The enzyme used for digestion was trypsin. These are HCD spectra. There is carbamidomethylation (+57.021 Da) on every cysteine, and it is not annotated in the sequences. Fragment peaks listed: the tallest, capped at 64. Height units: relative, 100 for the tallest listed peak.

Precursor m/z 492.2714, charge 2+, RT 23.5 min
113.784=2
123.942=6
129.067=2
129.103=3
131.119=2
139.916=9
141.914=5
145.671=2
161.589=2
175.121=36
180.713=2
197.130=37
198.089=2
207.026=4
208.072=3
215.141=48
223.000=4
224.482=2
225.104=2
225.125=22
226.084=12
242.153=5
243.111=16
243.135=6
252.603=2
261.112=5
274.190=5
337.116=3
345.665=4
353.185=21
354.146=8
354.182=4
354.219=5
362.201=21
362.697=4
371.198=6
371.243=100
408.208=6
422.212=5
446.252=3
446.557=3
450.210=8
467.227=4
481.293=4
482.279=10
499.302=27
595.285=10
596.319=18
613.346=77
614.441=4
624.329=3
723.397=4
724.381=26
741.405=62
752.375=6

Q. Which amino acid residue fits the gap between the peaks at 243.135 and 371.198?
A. Subtraction gives 128.063, which matches the residue mass of glutamine (Q) (128.059).

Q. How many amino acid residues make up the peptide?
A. 8 residues long.

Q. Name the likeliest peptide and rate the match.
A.
1. ELQNQPVR - very strong, 99%

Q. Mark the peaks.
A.
371.243: y3
613.346: y5
741.405: y6
215.141: a2
197.130: int PV
175.121: y1
499.302: y4
724.381: y6-NH3
225.125: b2-H2O
353.185: b3-H2O
596.319: y5-NH3
243.111: int QN
482.279: y4-NH3
595.285: b5-H2O
243.135: b2
371.198: b3
242.153: int LQ
354.219: y3-NH3
274.190: y2
362.697: y6-NH3++
481.293: y4-H2O
467.227: b4-H2O

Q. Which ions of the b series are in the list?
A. b2 and b3.

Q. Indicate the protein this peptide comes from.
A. Chaperonin-containing T-complex member BBS12 (BBS12, Q6ZW61), residues 348 to 355.

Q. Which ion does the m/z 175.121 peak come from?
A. The peak at m/z 175.121 is y1: the last residue (R), charge 1+.